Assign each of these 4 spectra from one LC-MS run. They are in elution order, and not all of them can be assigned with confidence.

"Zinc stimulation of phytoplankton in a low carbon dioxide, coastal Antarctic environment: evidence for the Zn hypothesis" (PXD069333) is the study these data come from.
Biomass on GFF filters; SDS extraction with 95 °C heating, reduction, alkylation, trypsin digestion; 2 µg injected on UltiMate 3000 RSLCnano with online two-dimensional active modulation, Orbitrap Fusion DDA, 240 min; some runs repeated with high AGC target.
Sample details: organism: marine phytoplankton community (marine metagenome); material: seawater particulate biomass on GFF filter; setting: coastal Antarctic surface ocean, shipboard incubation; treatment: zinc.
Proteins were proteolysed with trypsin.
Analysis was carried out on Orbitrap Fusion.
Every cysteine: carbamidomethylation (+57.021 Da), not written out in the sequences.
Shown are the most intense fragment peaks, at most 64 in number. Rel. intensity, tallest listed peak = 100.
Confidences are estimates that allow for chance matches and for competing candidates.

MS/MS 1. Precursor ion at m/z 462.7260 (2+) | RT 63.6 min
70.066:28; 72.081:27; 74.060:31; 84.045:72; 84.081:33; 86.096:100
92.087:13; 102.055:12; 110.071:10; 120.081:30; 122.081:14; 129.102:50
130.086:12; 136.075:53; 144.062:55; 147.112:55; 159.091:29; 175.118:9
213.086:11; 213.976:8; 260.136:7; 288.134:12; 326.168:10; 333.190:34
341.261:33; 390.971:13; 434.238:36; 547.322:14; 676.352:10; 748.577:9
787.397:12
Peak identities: -
Candidate: no reliable match
Measured neutral mass: 923.437 Da

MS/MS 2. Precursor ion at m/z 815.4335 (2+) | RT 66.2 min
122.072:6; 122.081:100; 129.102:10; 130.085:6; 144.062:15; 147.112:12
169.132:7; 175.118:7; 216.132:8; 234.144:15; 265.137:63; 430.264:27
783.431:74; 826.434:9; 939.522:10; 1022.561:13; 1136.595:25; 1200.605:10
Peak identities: -
Candidate: no peptide assigned
Measured neutral mass: 1628.852 Da

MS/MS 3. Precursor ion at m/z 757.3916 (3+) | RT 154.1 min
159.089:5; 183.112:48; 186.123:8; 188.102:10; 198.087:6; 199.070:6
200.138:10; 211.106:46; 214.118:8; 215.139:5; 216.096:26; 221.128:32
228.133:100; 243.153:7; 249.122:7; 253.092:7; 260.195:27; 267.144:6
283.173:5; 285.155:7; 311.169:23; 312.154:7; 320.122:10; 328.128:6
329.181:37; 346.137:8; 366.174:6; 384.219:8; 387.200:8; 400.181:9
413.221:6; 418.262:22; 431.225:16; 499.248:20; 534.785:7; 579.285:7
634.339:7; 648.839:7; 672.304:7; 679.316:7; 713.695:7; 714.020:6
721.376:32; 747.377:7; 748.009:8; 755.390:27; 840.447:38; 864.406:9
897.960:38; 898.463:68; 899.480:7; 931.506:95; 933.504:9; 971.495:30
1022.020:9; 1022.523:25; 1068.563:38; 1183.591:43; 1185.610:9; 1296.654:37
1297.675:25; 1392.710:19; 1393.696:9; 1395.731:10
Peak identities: -
Candidate: unassigned
Measured neutral mass: 2269.153 Da

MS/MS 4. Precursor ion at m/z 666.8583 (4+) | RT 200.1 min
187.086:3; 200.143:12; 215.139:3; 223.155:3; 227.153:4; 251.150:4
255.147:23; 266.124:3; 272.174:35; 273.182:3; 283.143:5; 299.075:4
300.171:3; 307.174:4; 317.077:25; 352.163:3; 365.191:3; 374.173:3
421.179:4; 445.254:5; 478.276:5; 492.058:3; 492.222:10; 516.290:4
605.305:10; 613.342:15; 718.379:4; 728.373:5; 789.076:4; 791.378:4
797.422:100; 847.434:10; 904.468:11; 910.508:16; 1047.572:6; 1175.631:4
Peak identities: y4 at 445.254 | y5 +A at 516.290 | y6 +P at 613.342 | y6++ at 307.174 | y8 +PS at 797.422 | y9 +L at 910.508 | y10 +H at 1047.572 | y11 +Q at 1175.631 | y22+++ at 789.076 | b2 +WL at 300.171 | b7 at 791.378 | b8 +L at 904.468 | a2 at 272.174 | int. HL-CO at 223.155 | int. HL at 251.150 | int. QH at 266.124 | int. VQH at 365.191 | int. LEM at 374.173 | int. LVQH at 478.276 | int. PAHDA at 492.222 | int. PAHDAL at 605.305
Candidate: WLPAHDALLEMLVQHLPSPAAAQR, 90%
Bond coverage: 10 of 23 | Measured neutral mass: 2663.404 Da